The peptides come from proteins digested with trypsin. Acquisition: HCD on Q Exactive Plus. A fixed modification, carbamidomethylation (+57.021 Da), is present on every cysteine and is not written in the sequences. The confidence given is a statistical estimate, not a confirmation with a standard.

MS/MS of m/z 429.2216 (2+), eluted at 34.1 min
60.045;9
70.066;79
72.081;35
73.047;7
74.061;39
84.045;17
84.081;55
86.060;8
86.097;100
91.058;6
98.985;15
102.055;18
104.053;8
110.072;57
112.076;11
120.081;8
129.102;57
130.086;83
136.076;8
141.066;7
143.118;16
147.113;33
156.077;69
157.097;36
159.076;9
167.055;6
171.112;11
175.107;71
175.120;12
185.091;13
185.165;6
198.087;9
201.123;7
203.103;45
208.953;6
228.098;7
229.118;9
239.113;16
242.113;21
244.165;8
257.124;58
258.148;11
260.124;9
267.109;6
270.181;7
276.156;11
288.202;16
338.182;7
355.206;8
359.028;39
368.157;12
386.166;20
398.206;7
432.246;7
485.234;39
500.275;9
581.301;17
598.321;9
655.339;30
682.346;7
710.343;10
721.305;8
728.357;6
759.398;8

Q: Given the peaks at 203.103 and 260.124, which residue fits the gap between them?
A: A gap of 57.021 fits glycine (G), residue mass 57.021.

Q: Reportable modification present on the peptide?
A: No.

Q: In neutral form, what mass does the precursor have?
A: 856.429 Da, i.e. (m/z − 1.00728) × 2.

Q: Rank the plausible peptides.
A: TTGIVETH
Estimated probability: 0.99

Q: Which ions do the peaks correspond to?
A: 72.081 is immonium V | 74.061 is a1 | 84.045 is immonium E-H2O | 86.097 is immonium L/I | 102.055 is immonium E | 110.072 is immonium H | 141.066 is int(TG-H2O) | 143.118 is int(GI-CO) | 156.077 is y1 | 159.076 is int(TG) | 171.112 is int(GI) | 175.107 is a2 | 185.091 is b2-H2O | 201.123 is int(VE-CO) | 203.103 is b2 | 229.118 is int(VE) | 239.113 is y2-H2O | 242.113 is b3-H2O | 257.124 is y2 | 260.124 is b3 | 270.181 is int(GIV) | 368.157 is y3-H2O | 386.166 is y3 | 485.234 is y4 | 598.321 is y5 | 655.339 is y6

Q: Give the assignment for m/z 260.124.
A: The peak at m/z 260.124 belongs to b3, i.e. the first 3 residues (TTG), charge 1+.

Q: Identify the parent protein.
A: Guanine nucleotide-binding protein G(i) subunit alpha-3 (Gnai3, Q9DC51), residues 181 to 188; it is shared, with other genes numbering 3.

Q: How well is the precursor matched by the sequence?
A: -0.5 ppm, based on a calculated m/z of 429.2218.

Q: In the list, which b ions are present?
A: b2 and b3.